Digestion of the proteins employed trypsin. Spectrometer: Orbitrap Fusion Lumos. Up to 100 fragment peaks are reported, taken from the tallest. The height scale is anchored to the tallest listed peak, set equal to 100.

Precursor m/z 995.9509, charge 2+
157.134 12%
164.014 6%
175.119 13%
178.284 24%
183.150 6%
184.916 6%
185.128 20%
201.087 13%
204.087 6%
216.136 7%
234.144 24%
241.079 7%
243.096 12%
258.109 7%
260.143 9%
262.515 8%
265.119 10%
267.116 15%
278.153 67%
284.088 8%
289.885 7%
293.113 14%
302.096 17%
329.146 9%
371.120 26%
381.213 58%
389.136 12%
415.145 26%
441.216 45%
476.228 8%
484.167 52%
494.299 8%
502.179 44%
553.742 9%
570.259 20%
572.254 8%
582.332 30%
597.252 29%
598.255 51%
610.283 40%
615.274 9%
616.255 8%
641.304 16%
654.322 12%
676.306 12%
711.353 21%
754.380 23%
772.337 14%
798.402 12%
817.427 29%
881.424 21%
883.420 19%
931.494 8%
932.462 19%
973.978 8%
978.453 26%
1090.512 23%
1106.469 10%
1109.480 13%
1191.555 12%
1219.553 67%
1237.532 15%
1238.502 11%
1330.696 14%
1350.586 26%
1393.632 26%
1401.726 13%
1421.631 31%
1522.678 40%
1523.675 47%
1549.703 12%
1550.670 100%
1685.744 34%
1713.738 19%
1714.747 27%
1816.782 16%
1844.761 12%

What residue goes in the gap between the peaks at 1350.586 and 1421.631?
For a gap of 71.045, the match is alanine (A), with residue mass 71.037.

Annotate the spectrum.
441.216 [y3 +FM(ox)K], 570.259 [y4 +E], 641.304 [y5 +A], 772.337 [y6 +M], 597.252 [y9^2 +YEE], 185.128 [b2 +LA], 798.402 [b7], 1090.512 [b9 +YE], 1219.553 [b10 +E], 610.283 [b10^2], 1350.586 [b11 +M], 1421.631 [b12 +A], 1550.670 [b13 +E], 1844.761 [b15 +FM(ox)], 157.134 [a2], 1191.555 [a10], 1393.632 [a12], 1522.678 [a13], 1816.782 [a15], 329.146 [internal-AEQ], 1523.675 [a13 13C]

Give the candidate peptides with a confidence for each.
LAEQAERYEEMAEFM(ox)K
Est. probability: 99%